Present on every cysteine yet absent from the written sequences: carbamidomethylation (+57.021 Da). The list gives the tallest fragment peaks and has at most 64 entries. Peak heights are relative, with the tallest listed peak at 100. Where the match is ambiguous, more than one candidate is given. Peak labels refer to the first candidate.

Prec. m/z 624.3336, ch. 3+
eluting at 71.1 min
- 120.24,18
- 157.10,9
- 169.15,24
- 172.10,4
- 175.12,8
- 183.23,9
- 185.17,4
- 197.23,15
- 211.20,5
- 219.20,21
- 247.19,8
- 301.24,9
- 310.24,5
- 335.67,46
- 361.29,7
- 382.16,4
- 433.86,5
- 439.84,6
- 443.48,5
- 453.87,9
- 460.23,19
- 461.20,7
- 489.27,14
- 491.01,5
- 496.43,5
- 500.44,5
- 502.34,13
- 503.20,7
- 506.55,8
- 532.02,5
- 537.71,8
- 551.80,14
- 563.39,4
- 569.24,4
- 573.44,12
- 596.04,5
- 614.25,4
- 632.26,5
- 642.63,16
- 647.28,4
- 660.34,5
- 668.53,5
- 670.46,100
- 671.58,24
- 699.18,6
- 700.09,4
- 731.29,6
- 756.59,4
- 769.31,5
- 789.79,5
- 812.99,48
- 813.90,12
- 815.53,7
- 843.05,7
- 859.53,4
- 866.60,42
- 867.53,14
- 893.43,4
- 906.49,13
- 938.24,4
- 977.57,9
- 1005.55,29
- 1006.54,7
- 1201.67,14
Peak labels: [(120.24, "F immonium"), (157.10, "y1-H2O"), (175.12, "y1"), (219.20, "a2"), (247.19, "b2"), (335.67, "y6^2+"), (361.29, "y3"), (433.86, "y8^2+"), (453.87, "b7^2+"), (460.23, "y4"), (461.20, "y4 isotope"), (551.80, "b9^2+"), (563.39, "y10^2+"), (573.44, "y5"), (670.46, "y6"), (671.58, "y6 isotope"), (699.18, "y12^2+"), (812.99, "y14^2+"), (866.60, "y8"), (867.53, "y8 isotope"), (906.49, "b7"), (977.57, "a8"), (1005.55, "b8"), (1006.54, "b8 isotope"), (1201.67, "b10")]
Match: FVIDRDCVPVPLVADR
Certainty: 99%
Mods: only the fixed ones
Elemental formula: C83H135N23O24S
Precursor mass error: +1.0 ppm
Precursor neutral mass: 1869.979 Da

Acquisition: The specimen is from Methylorubrum extorquens PA1. Protein digestion was performed with trypsin. For these measurements the instrument was Orbitrap Fusion and fragmentation was done by HCD. Fragments were measured at unit resolution, so match them within 0.5 m/z.